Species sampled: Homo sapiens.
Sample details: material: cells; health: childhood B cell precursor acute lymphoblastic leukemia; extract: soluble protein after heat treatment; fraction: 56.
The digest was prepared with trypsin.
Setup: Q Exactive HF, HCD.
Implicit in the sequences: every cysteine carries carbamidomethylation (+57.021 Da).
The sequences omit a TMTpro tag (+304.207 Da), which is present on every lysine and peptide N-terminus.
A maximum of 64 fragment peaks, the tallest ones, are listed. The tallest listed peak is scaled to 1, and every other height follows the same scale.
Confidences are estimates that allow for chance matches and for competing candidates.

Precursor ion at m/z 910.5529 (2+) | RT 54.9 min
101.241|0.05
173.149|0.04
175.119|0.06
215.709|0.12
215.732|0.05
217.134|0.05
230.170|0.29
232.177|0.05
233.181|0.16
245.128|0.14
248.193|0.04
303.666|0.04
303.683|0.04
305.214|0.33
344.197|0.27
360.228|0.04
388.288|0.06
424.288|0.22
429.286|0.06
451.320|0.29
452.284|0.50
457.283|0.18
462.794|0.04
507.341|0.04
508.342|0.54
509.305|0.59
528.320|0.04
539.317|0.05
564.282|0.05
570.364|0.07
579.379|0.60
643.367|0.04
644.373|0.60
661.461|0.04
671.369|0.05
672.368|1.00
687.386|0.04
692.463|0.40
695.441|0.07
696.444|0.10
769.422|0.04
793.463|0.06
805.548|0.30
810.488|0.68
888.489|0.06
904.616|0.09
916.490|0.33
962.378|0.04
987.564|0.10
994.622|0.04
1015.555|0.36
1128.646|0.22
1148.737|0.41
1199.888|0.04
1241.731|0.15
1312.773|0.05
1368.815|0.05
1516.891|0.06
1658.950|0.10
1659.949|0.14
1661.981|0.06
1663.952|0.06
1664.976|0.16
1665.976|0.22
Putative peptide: FGYPFVIIAGK, 99%
Modifications: only the fixed ones
Elemental formula: C78[13C]14H140N14[15N]4O19
Error: +1.1 ppm
Intensity explained: 71%
Backbone bonds with an ion: 10 of 10
From protein: Probable proline--tRNA ligase, mitochondrial (PARS2, Q7L3T8)
Taxon: Homo sapiens
Neutral mass: 1819.091 Da
Residues the ladder does not order: none
Marked peaks: [(672.368, "b3"), (644.373, "a3"), (579.379, "y3"), (509.305, "b2"), (508.342, "y2"), (452.284, "b1"), (1148.737, "y8"), (692.463, "y4"), (1015.555, "b6"), (305.214, "intact tag"), (916.490, "b5"), (805.548, "y5"), (451.320, "y1"), (344.197, "PFV internal"), (424.288, "a1"), (1128.646, "b7"), (457.283, "PFVI internal"), (1241.731, "b8"), (245.128, "PF internal"), (987.564, "a6"), (904.616, "y6"), (570.364, "PFVII internal"), (888.489, "a5"), (217.134, "PF-CO internal"), (1368.815, "y10"), (1312.773, "b9"), (769.422, "b4"), (360.228, "FVI internal")]